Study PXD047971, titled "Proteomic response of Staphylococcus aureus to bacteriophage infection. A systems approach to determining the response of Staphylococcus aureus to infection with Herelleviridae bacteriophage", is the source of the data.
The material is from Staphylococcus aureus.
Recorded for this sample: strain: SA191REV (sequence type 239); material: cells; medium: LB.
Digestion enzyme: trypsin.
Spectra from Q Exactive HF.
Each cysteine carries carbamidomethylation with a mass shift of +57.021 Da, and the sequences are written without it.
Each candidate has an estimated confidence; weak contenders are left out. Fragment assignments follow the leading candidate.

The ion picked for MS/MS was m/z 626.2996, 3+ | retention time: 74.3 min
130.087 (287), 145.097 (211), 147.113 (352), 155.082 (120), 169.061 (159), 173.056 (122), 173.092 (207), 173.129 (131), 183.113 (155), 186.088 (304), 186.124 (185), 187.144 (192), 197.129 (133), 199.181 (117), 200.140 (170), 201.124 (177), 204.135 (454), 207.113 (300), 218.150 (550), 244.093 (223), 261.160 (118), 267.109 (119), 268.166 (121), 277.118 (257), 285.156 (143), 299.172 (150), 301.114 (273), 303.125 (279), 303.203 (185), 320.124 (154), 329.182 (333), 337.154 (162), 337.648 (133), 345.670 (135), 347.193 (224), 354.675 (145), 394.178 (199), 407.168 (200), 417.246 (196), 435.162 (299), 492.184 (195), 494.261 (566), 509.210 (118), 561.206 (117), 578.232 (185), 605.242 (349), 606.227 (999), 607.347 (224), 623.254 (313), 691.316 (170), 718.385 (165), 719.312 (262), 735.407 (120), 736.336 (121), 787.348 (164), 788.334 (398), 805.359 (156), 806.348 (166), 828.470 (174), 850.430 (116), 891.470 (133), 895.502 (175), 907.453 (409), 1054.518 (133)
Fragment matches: 147.113: y(1) +K; 218.150: y(2) +A; 347.193: y(3) +E; 494.261: y(4) +F; 607.347: y(5) +L; 735.407: y(6) +Q; 850.430: y(7) +D; 907.453: y(8) +G; 1054.518: y(9) +F; 186.088: b(2) +QG; 509.210: b(5) +EHG; 623.254: b(6) +N; 736.336: b(7) +I; 130.087: y(1)-NH3; 200.140: y(2)-H2O; 201.124: y(2)-NH3; 329.182: y(3)-H2O; 169.061: b(2)-NH3; 435.162: b(4)-NH3; 492.184: b(5)-NH3; 605.242: b(6)-H2O; 606.227: b(6)-NH3; 303.125: b(6)-H2O++; 719.312: b(7)-NH3; 805.359: b(8)-H2O; 806.348: b(8)-NH3; 173.056: internal GD; 244.093: internal DQ; 261.160: internal LF; 267.109: internal EH; 277.118: internal FE; 285.156: internal GNI; 301.114: internal GDQ; 320.124: internal FGD
Leading candidate: QGEHGNISFGDQLFEAK
Est. probability: 0.99
Not ruled out: n/a
Modifications: none
Chemical formula: C82H121N23O28
Intensity explained: 61%
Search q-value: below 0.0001
From protein: PTS system glucose-specific EIICBA component (ptsG, Q99X32)
Position in protein: 665-681
Order taken from the database: Q1-G2, E3-G5